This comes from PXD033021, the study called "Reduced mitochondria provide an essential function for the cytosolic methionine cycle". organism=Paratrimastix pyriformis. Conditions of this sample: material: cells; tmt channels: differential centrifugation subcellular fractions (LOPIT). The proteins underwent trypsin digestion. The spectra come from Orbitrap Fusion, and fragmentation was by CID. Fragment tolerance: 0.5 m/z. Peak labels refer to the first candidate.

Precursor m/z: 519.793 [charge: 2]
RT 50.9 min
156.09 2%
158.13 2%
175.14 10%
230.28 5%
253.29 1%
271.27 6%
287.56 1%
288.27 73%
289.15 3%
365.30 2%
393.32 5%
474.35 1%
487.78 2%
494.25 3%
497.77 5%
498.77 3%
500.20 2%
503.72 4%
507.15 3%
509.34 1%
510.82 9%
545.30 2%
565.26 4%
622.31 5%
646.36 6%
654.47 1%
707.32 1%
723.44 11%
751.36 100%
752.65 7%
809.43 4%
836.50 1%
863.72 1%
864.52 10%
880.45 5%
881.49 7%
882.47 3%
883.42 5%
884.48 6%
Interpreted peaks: 175.14 -> y1 +R, 288.27 -> y2 +I, 646.36 -> y6, 393.32 -> b1 +[TMT6plex]-Y, 494.25 -> b2 +T, 565.26 -> b3 +A, 622.31 -> b4 +G, 751.36 -> b5 +E, 864.52 -> b6 +I, 271.27 -> y2-NH3, 365.30 -> a1, 723.44 -> a5, 510.82 -> p-H2O²⁺
First choice: [TMT6plex]-YTAGEIR (prob. 0.99)
Elemental formula: C43[13C]4H76N11[15N]O14 | Calculated monoisotopic mass: 1037.5708 Da | Explained intensity: 76% | Cleavages seen: 6 of 6 | Order not fixed by the main ion series: none